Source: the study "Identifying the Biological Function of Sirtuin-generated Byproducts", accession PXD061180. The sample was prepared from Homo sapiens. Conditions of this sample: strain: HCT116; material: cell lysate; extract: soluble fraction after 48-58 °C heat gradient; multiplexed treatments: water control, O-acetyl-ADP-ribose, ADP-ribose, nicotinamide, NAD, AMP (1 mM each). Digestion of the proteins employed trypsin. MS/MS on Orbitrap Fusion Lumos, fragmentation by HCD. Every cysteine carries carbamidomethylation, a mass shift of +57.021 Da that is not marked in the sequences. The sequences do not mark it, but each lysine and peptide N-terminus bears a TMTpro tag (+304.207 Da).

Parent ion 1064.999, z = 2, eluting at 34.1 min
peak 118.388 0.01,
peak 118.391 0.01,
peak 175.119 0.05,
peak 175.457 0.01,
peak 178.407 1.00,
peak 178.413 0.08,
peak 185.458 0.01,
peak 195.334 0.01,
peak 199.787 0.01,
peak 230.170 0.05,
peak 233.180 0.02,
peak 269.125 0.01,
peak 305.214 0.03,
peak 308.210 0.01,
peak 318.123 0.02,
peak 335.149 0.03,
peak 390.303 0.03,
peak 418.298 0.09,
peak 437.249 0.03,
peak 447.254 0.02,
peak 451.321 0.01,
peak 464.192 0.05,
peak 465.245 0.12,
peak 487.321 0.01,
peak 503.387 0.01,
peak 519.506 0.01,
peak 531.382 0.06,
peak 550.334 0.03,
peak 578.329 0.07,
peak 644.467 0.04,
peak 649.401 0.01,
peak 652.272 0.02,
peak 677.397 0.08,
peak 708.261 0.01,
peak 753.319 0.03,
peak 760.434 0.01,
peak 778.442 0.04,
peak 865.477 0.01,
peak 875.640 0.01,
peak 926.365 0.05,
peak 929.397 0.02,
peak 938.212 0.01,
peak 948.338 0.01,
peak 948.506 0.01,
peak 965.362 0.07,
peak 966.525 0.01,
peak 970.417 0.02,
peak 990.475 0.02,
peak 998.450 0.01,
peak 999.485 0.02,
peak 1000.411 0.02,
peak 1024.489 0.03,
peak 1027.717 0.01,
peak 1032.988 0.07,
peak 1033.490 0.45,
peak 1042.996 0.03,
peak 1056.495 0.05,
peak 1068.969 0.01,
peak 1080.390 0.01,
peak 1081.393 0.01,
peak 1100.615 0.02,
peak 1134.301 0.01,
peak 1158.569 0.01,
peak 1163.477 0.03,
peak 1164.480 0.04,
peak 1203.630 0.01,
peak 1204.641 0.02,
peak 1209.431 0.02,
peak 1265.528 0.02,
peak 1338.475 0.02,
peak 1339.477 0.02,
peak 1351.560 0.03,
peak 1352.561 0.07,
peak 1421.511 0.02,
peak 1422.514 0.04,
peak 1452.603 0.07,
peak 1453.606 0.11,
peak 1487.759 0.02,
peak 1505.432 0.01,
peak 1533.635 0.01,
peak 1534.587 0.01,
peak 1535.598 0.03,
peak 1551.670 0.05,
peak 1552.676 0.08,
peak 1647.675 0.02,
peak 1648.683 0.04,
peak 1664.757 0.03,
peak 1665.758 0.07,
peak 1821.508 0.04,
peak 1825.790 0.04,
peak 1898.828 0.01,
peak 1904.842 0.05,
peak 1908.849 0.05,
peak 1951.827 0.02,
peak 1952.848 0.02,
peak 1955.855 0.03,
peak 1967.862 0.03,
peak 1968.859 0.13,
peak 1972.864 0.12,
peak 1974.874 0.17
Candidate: LLLM[Oxidation]EEDQEEDECR
Confidence: 90%
Lower-ranked matches: n/a
PTMs: oxidation on M4
Taxon: Homo sapiens
Measured neutral mass: 2127.983 Da
Residues whose order the peaks leave open: Q8-E9, E10-D11
Fragment ions:
175.119,y1
335.149,y2
464.192,y3
708.261,y5
965.362,y7
1080.390,y8
1209.431,y9
1338.475,y10
418.298,b1
531.382,b2
644.467,b3
318.123,y2-NH3
948.338,y7-NH3
1421.511,y11-CH4SO
1534.587,y12-CH4SO
1647.675,y13-CH4SO
1100.615,b7-CH4SO
390.303,a1
503.387,a2
1032.988,precursor-CH4SO²⁺
305.214,tag ion
1081.393,y8 iso1
1339.477,y10 iso1